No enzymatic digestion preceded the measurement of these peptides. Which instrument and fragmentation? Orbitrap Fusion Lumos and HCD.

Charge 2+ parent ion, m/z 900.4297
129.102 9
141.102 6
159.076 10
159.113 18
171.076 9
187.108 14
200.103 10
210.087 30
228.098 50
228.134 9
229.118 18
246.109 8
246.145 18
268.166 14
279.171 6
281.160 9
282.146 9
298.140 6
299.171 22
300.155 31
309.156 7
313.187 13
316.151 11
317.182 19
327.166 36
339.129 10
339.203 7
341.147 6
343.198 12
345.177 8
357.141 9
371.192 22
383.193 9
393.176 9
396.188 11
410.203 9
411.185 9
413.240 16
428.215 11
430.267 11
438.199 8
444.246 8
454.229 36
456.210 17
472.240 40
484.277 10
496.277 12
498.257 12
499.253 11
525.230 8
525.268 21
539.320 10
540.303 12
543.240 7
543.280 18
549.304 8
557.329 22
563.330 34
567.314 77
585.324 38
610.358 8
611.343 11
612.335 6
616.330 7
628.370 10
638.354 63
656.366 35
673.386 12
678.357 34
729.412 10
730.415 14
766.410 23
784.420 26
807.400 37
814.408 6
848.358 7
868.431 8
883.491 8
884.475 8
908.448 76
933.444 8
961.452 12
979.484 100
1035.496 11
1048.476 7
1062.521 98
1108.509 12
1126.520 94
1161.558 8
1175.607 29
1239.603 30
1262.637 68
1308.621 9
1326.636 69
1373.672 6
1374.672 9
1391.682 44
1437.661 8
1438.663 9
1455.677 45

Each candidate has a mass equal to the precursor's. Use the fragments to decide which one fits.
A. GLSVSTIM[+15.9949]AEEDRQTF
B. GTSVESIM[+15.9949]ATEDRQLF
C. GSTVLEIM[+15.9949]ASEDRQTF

Select B (GTSVESIM[+15.9949]ATEDRQLF).

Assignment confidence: 99%
Interpreted peaks: 979.484: y8, 1062.521: y9-CH4SO, 1126.520: y9, 908.448: y7, 1326.636: y11, 1262.637: y11-CH4SO, 228.098: b3-H2O, 1455.677: y12, 1391.682: y12-CH4SO, 807.400: y6, 327.166: b4-H2O, 563.330: y4, 678.357: y5, 1239.603: y10, 1175.607: y10-CH4SO, 317.182: a4, 456.210: b5-H2O, 1108.509: y9-H2O, 316.151: int(SVE), 159.076: b2, 1308.621: y11-H2O, 1438.663: y12-NH3, 868.431: precursor-CH4SO++, 1437.661: y12-H2O, 246.109: b3, 345.177: b4, 543.240: b6-H2O, 298.140: int(SVE-H2O), 279.171: y2